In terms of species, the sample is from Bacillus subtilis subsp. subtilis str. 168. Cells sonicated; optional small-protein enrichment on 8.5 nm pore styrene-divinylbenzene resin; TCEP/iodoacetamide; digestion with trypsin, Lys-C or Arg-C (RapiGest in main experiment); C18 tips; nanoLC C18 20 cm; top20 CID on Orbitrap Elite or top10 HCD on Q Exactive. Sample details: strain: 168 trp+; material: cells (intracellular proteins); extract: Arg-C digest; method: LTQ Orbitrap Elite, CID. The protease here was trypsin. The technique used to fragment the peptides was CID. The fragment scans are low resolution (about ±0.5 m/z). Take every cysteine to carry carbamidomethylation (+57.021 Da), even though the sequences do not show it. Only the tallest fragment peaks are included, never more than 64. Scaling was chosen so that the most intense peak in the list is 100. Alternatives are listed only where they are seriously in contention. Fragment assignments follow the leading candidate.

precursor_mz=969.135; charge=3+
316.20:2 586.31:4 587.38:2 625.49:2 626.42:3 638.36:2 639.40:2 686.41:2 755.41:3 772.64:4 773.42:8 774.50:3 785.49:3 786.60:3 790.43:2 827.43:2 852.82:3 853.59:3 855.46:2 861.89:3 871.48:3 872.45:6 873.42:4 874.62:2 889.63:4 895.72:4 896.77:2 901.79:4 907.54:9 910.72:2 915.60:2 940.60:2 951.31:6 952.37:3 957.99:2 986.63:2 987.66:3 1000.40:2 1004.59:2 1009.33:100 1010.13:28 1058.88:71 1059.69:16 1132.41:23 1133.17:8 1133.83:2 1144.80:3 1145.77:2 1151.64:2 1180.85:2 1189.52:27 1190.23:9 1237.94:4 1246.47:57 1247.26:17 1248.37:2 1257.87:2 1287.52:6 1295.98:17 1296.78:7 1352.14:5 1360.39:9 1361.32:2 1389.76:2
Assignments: b3 = 316.20, b7-NH3 = 773.42, b7-NH3 13C = 774.50, b7 = 790.43, b8-H2O = 871.48, b8-NH3 = 872.45, b8-NH3 13C = 873.42, b8 = 889.63, y23 3+ = 907.54, b9 = 986.63, y17 2+ = 1009.33, y18 2+ = 1058.88, y19 2+ = 1132.41, y10 = 1151.64, y20 2+ = 1189.52, y21 2+ = 1246.47, y22 2+ = 1295.98, y23 2+ = 1360.39
Potential peptides: {"SVEVNNFVPEYLTFDAEKLEGTFTR": "probable, 90%"}
Mods: none
Calculated monoisotopic mass: 2904.4182 Da
Intensity explained: 64%
Cleavages seen: 9 of 24
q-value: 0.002
Taxon: Bacillus subtilis
Observed mass: 2904.383 Da